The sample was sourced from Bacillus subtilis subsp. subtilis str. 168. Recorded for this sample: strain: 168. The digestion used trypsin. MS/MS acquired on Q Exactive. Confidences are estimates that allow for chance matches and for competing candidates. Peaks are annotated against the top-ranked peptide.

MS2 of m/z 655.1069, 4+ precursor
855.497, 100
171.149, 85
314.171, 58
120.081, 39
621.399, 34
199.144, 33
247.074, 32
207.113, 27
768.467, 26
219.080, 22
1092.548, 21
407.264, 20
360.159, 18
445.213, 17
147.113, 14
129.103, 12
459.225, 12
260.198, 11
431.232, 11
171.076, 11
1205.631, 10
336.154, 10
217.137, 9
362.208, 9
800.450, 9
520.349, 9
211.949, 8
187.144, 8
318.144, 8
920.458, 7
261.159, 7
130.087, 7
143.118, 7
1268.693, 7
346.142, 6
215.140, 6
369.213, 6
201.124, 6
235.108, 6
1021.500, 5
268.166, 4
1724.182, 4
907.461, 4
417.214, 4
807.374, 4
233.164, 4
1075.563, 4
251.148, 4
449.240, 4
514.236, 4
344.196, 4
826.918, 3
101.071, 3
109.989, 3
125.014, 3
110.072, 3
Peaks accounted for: y1 = 147.113, y2 = 260.198, y3 = 407.264, y4 = 520.349, y5 = 621.399, y6 = 768.467, y7 = 855.497, y11 = 1268.693, b2 = 199.144, b3 = 314.171, b4 = 445.213, y1-H2O = 129.103, y1-NH3 = 130.087, a2 = 171.149, a4 = 417.214, internal TI-CO = 187.144, internal IS = 201.124, internal SF-CO = 207.113, internal TI = 215.140, internal DM-CO = 219.080, internal LF-CO = 233.164, internal SF = 235.108, internal DM = 247.074, internal LF = 261.159, internal SFT-H2O = 318.144, internal SFT = 336.154, internal FTL-H2O = 344.196, internal VDM = 346.142, internal DMI = 360.159, internal FTL = 362.208, internal ISFT = 449.240, internal VDMI = 459.225, immonium Q = 101.071, immonium H = 110.072, immonium F = 120.081
Call: VVDMIATIQQHIDQGISFTLFLK 0.99
Mods: none | Monoisotopic mass: 2616.3985 Da | Precursor mass error: -0.0 ppm | Intensity explained: 83% | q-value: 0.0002 | Taxon: Bacillus subtilis | Measured neutral mass: 2616.398 Da